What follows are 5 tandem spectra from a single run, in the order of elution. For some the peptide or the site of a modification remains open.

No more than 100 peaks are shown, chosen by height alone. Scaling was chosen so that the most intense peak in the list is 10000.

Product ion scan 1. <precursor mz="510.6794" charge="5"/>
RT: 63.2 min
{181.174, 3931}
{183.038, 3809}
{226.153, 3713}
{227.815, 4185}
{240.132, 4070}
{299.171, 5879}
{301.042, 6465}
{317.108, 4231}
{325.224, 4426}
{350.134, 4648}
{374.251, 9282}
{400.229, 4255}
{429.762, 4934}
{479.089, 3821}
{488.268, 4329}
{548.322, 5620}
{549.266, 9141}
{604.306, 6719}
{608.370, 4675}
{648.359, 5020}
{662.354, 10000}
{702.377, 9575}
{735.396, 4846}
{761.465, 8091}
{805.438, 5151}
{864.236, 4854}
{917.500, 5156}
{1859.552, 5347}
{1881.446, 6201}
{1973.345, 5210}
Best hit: KAYDALPPGGALIVHESLIDDARK
Confidence: low
Other possibilities: none
Neutral mass: 2548.361 Da
Ions assigned: {"299.171": "internal GGAL", "350.134": "internal AYD", "374.251": "y(3)", "549.266": "b(5)", "604.306": "y(5)", "662.354": "b(6)", "917.500": "y(8)"}

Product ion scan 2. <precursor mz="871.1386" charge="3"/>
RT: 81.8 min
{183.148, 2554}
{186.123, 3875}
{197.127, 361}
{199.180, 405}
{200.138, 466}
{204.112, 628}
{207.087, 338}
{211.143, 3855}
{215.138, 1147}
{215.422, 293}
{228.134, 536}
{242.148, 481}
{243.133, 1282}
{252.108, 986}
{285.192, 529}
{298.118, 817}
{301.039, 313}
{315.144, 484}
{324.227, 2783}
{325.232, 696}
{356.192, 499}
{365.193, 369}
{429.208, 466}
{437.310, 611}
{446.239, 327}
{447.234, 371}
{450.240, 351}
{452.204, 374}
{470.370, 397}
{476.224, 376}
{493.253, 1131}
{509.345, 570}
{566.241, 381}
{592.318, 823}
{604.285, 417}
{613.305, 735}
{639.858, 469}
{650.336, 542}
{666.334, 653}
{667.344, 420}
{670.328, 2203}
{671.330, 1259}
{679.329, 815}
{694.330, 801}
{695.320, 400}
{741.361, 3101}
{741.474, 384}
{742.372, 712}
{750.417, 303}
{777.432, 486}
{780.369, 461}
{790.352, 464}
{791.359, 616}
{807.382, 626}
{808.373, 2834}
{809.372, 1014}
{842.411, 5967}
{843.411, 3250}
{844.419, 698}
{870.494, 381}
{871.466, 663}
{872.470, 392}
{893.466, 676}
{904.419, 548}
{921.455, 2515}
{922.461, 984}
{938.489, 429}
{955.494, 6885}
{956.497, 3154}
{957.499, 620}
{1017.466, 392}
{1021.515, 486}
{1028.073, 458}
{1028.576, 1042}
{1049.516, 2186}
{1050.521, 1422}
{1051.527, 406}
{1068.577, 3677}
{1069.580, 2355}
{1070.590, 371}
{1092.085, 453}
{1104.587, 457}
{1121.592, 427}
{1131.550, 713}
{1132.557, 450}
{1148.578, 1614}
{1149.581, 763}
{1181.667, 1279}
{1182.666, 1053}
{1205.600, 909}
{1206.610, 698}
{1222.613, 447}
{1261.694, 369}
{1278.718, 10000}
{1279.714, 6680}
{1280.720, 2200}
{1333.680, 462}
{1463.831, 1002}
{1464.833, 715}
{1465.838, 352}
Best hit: LEWQHNIQVGKPLLLTAGYQFR
Confidence: high
Other possibilities: none
Elemental formula: C122H187N33O31 | Precursor error: -5.0 ppm | Bonds covered: 18 of 21 | Species: Nitrospira moscoviensis | Neutral mass: 2610.394 Da | Residues the ladder does not order: L1-E2, Q20-R22
Ions assigned: {"183.148": "internal PL-CO", "186.123": "internal GK", "200.138": "internal NI-CO", "211.143": "internal PL", "215.138": "a(2)", "228.134": "internal NI", "242.148": "internal IQ", "243.133": "b(2)", "252.108": "internal HN", "285.192": "internal VGK", "315.144": "internal WQ", "324.227": "internal PLL", "325.232": "internal PLL iso1", "356.192": "internal NIQ", "365.193": "internal HNI", "429.208": "b(3)", "437.310": "internal PLLL", "450.240": "y(3)", "452.204": "internal WQH", "566.241": "internal WQHN", "613.305": "y(4)", "639.858": "y(11)++", "666.334": "a(5)", "667.344": "a(5) iso1", "670.328": "y(5)", "671.330": "y(5) iso1", "694.330": "b(5)", "741.361": "y(6)", "780.369": "a(6)", "790.352": "b(6)-H2O", "791.359": "b(6)-NH3", "808.373": "b(6)", "809.372": "b(6) iso1", "842.411": "y(7)", "843.411": "y(7) iso1", "844.419": "y(7) iso2", "904.419": "b(7)-NH3", "921.455": "b(7)", "922.461": "b(7) iso1", "955.494": "y(8)", "956.497": "y(8) iso1", "957.499": "y(8) iso2", "1021.515": "a(8)", "1028.073": "y(18)++", "1028.576": "y(18)++ iso1", "1049.516": "b(8)", "1050.521": "b(8) iso1", "1051.527": "b(8) iso2", "1068.577": "y(9)", "1069.580": "y(9) iso1", "1070.590": "y(9) iso2", "1092.085": "y(19)++", "1131.550": "b(9)-NH3", "1132.557": "b(9)-NH3 iso1", "1148.578": "b(9)", "1149.581": "b(9) iso1", "1181.667": "y(10)", "1182.666": "y(10) iso1", "1205.600": "b(10)", "1206.610": "b(10) iso1", "1261.694": "y(11)-NH3", "1278.718": "y(11)", "1279.714": "y(11) iso1", "1280.720": "y(11) iso2", "1333.680": "b(11)", "1463.831": "y(13)", "1464.833": "y(13) iso1", "1465.838": "y(13) iso2"}

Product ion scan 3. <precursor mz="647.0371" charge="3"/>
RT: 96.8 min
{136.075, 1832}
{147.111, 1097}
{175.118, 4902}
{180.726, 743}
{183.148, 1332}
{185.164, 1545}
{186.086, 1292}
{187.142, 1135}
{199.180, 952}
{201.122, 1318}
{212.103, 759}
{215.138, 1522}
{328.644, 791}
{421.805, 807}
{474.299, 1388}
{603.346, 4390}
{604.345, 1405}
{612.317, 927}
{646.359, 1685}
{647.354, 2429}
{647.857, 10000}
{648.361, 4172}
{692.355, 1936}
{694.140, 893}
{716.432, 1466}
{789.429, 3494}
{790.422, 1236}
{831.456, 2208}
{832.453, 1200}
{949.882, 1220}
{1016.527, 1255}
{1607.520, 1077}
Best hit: LVHFLSLLGQDIEVTVR
Confidence: fairly high
Other possibilities: none
Elemental formula: C89H147N23O25 | Precursor error: -2.3 ppm | Bonds covered: 6 of 16 | Species: Nitrospira moscoviensis | Neutral mass: 1938.089 Da | Residues the ladder does not order: L1-L8, G9-Q10, V14-V16
Ions assigned: {"175.118": "y(1)", "185.164": "a(2)", "186.086": "internal GQ", "201.122": "internal LS", "474.299": "y(4)", "603.346": "y(5)", "604.345": "y(5) iso1", "716.432": "y(6)", "831.456": "y(7)", "832.453": "y(7) iso1", "1016.527": "y(9)"}

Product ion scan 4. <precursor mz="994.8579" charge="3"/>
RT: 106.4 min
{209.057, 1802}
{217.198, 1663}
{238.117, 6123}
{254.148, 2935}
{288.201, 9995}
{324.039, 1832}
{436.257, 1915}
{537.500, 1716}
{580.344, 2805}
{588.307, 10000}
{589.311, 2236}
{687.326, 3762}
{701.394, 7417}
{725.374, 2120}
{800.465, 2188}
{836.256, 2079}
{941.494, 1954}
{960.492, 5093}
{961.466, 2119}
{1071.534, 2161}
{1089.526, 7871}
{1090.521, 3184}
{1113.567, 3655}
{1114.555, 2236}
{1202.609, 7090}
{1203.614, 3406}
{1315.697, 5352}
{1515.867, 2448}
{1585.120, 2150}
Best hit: SIPGVLNVFSGQNPGTVLIEC(cam)VLGQDLR
Confidence: fairly high
Other possibilities: none
Elemental formula: C131H216N36O41S | Precursor error: -4.2 ppm | Bonds covered: 8 of 27 | Species: Nitrospira moscoviensis | Neutral mass: 2981.552 Da | Residues the ladder does not order: S1-V17, G24-D26, L27-R28
Ions assigned: {"254.148": "internal PGV", "288.201": "y(2)", "436.257": "b(5)-H2O", "580.344": "internal PGVLNV", "588.307": "y(5)", "589.311": "y(5) iso1", "701.394": "y(6)", "800.465": "y(7)", "960.492": "y(8)", "1071.534": "y(9)-H2O", "1089.526": "y(9)", "1090.521": "y(9) iso1", "1202.609": "y(10)", "1203.614": "y(10) iso1", "1315.697": "y(11)"}

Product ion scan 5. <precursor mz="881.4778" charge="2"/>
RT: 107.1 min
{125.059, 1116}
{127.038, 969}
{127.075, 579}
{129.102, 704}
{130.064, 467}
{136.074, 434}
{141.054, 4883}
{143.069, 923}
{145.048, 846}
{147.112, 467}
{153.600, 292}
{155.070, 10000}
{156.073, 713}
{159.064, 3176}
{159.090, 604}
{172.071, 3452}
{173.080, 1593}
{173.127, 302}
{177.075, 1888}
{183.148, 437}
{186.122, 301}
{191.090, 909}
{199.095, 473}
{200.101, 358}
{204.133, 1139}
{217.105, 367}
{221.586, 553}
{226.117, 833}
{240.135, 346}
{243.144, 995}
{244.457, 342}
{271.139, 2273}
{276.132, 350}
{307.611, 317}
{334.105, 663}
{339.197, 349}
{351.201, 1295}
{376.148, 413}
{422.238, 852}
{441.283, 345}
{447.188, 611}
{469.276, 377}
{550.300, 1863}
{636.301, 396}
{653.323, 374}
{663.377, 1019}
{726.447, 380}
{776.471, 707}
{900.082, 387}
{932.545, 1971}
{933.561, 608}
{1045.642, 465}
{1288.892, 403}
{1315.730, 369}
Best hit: GNVLDM(ox)AIGVIIGAAFGK
Confidence: high
Other possibilities: none
Elemental formula: C79H132N20O23S | Precursor error: -4.8 ppm | Bonds covered: 11 of 17 | Species: Nitrospira moscoviensis | Neutral mass: 1760.941 Da | Residues the ladder does not order: G1-N2, L4-A7, G9-V10, G13-A14
Ions assigned: {"129.102": "y(1)-H2O", "147.112": "y(1)", "172.071": "b(2)", "186.122": "y(2)-H2O", "200.101": "internal GAA", "204.133": "y(2)", "243.144": "a(3)", "271.139": "b(3)", "276.132": "internal AFG", "334.105": "internal DM(ox)A", "351.201": "y(3)", "422.238": "y(4)", "447.188": "internal LDM(ox)A", "550.300": "y(6)", "653.323": "b(7)-CH4SO", "663.377": "y(7)", "776.471": "y(8)", "932.545": "y(10)", "1045.642": "y(11)"}

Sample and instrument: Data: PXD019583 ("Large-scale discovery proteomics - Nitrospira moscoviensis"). This sample is of Nitrospira moscoviensis origin. Proteins were subjected to digestion with trypsin. These spectra were measured on Q Exactive.